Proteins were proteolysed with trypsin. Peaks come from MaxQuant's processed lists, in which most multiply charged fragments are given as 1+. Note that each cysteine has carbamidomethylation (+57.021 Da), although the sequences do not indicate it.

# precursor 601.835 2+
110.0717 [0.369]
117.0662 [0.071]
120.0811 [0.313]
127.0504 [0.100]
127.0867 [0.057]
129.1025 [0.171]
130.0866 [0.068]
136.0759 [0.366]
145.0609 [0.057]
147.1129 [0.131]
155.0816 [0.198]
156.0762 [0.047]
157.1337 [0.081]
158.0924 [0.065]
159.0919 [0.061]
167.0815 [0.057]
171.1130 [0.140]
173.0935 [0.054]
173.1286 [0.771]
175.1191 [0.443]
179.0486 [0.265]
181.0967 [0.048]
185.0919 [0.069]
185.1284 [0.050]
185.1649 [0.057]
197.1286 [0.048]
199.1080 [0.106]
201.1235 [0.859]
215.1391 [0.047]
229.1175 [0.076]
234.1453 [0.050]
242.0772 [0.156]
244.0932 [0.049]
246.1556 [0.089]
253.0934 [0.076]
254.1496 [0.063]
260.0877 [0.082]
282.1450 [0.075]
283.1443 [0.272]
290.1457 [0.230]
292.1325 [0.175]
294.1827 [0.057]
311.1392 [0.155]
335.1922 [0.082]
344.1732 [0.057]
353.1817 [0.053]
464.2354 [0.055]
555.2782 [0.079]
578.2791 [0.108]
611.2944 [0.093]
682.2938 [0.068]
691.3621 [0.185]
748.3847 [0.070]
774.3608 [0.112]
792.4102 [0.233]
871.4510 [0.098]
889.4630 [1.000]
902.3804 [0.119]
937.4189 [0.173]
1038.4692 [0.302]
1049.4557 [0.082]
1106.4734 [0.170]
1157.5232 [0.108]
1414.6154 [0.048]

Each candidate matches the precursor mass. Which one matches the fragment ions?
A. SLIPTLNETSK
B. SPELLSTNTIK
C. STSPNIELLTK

Answer: A
How many b and y ions match? 9 for A, 2 for B and 1 for C.

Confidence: firm
Peak identities: y1+ 147.1129, y2+ 234.1453, y3+ 335.1922, y4+ 464.2354, y5+ 578.2791, y6+ 691.3621, y7+ 792.4102, y8+ 889.4630, b2+ 201.1235, y1-H2O+ 129.1025, y1-NH3+ 130.0866, y8-H2O+ 871.4510, a2+ 173.1286, int(PTLNE) 555.2782